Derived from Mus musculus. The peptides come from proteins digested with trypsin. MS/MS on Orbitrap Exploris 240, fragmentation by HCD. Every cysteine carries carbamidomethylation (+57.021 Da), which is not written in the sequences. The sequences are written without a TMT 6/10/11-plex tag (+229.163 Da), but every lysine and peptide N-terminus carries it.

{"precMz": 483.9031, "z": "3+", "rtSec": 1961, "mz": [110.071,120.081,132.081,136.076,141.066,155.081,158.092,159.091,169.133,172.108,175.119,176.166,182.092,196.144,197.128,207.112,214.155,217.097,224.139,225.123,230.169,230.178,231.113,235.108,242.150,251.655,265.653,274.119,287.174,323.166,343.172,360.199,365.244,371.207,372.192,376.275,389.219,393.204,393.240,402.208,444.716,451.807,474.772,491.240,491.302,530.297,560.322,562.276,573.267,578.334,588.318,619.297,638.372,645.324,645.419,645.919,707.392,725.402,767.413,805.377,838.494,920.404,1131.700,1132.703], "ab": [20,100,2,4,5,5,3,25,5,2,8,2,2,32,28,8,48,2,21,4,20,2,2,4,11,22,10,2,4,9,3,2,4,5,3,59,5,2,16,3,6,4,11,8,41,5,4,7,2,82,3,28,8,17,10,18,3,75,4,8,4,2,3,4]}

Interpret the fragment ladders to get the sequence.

The precursor m/z of 483.9031 at charge 3+ translates to a neutral mass of 1448.687 Da.

y ladder from the C-terminus, baseline water + proton = 19.018:
y1 175.119: +156.101 = R
y3 360.199: +185.080 = possibly A + N, or G + Q
y4 491.240: +131.041 = M
y5 562.276: +71.036 = A
y6 619.297: +57.021 = G
y7 805.377: +186.080 = W
y8 920.404: +115.027 = D
Difference between MH+ and the last y ion: 529.29 = possibly H + Y, or N + W, after taking off the terminal +229.16

The b ladder begins at 1.007 (a proton) and is read from the N-terminus:
b2 530.297: +529.290 = possibly H + Y, or N + W, after taking off the terminal +229.16
b3 645.324: +115.027 = D

Reading, N- to C-terminus: [529.290 Da]DWGAM[185.080 Da]R (unresolved stretches are given as masses).

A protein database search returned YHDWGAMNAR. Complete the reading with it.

[TMT6plex]-YH accounts for the 529.290 gap (calc. 529.285).
NA accounts for the 185.080 gap (calc. 185.080).
Calculated mass 1448.682 Da; observed 1448.687 Da.

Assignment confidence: 99%
Explained peaks: 175.119 = y1, 360.199 = y3, 491.240 = y4, 562.276 = y5, 619.297 = y6, 805.377 = y7, 920.404 = y8, 530.297 = b2, 265.653 = b2 2+, 645.324 = b3, 323.166 = b3 2+, 444.716 = b5 2+, 158.092 = y1-NH3, 343.172 = y3-NH3, 110.071 = immonium H, 136.076 = immonium Y, 159.091 = immonium W, 230.169 = intact tag